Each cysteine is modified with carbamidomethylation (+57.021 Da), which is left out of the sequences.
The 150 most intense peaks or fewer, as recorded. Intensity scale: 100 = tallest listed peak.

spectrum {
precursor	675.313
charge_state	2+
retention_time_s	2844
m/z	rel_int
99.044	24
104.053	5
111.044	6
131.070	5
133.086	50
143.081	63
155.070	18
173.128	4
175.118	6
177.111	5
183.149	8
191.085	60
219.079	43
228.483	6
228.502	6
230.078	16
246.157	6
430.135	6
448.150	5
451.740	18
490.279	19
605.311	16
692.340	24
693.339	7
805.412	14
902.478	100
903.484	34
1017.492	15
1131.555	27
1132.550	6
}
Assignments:
y(1): 175.118
y(2): 246.157
y(4): 490.279
y(5): 605.311
y(6): 692.340
y(7): 805.412
y(8): 902.478
y(8)++: 451.740
y(9): 1017.492
y(10): 1131.555
b(2): 219.079
b(4): 448.150
b(4)-H2O: 430.135
a(2): 191.085
int. ND: 230.078
M immonium: 104.053
y(6) M+1: 693.339
y(8) M+1: 903.484
y(10) M+1: 1132.550
Assignment: SMNDPLSDMIAR [99%]
PTMs: none; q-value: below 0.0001; Protein: Small ribosomal subunit protein uS8 (rpsH, B8H4E8); Position in protein: 2-13; Protein's organism: Caulobacter vibrioides; Residues the ladder does not order: S1-M2, M9-I10

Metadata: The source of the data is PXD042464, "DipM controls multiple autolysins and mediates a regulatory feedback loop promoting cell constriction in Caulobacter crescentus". Sampled organism(s): Caulobacter vibrioides. Conditions of this sample: strain: NA1000 derivative; material: cells; extract: anti-FLAG co-immunoprecipitation after formaldehyde crosslinking. Digestion: trypsin. MS instrument: Q Exactive Plus | fragmentation: HCD.